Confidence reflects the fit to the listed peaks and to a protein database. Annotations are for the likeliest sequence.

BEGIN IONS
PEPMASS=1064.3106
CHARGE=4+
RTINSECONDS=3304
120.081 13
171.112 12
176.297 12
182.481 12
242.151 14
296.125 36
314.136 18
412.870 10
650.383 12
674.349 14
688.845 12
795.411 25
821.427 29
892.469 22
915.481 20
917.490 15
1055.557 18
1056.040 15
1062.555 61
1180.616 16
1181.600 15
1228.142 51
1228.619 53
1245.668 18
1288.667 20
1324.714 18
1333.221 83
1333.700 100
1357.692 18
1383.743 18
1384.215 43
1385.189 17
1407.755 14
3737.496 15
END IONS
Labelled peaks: 650.38 is y6; 1180.62 is y11; 1407.76 is y13; 1228.14 is y22(2+); 1333.22 is y24(2+); 1383.74 is y25(2+); 171.11 is b2; 242.15 is b3; 915.48 is b9; 1062.56 is b10; 1288.67 is b12; 795.41 is b15(2+); 1357.69 is b13-H2O; 296.13 is int. PES-H2O; 314.14 is int. PES; 674.35 is int. PDKGLY; 120.08 is immonium F
Ranked matches:
- GLAPDKGLYFPESITPLPADFFKNLDNLSNSEIAFTAIK (90%)
Modifications: none; Molecular formula: C198H301N45O59; Calculated mass: 4253.1936 Da; Mass error: +4.6 ppm; Intensity explained: 51%; Backbone bonds with an ion: 11 of 38; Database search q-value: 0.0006; From protein: Threonine synthase (Celly_0286, F0RH83); Location: 22-60

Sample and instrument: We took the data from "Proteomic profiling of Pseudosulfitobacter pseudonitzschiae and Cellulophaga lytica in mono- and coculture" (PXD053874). The study covers Cellulophaga lytica and Pseudosulfitobacter pseudonitzschiae. Experimental condition: material: cells from agar colonies; medium: RMAR agar (1.2% agar). The protease here was trypsin. Acquisition: HCD on Orbitrap Exploris 480.